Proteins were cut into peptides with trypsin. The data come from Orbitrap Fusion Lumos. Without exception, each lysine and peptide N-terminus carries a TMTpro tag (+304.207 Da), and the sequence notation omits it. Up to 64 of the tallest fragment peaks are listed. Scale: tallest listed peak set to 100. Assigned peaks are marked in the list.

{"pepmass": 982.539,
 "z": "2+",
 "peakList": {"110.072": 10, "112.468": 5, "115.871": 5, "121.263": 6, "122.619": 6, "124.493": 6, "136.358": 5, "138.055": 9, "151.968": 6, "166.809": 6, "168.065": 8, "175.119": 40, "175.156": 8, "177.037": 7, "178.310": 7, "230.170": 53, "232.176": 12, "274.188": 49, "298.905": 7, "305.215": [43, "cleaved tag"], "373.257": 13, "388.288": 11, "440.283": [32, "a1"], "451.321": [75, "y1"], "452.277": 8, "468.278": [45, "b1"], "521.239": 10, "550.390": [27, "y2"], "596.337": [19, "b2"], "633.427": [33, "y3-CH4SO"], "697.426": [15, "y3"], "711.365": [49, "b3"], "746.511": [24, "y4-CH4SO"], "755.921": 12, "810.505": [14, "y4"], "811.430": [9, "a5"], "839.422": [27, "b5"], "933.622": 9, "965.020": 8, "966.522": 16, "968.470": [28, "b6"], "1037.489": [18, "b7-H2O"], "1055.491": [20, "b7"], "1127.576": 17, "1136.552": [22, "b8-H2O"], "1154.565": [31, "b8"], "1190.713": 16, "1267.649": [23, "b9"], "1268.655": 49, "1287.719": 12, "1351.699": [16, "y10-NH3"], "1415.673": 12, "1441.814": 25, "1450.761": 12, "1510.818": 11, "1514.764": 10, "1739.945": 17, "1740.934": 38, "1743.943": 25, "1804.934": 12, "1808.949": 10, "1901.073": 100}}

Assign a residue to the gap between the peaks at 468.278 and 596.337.
The gap equals 128.059 and corresponds to glutamine (Q), which has a residue mass of 128.059.

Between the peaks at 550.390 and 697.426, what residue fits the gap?
The gap equals 147.036 and corresponds to methionine (M) with oxidation, which has a residue mass of 147.035.

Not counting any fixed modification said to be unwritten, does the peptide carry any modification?
Yes, it has oxidation on M10.

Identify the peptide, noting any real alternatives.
{"YQDGAESVLM[Oxidation]VK": 0.99}

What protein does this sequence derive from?
Adhesion G protein-coupled receptor F5 (Adgrf5, G5E8Q8), residues 520 to 531.

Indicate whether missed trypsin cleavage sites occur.
No missed sites.

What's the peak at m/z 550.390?
m/z 550.390 is identified as y2, representing the last 2 residues (VK), charge 1+.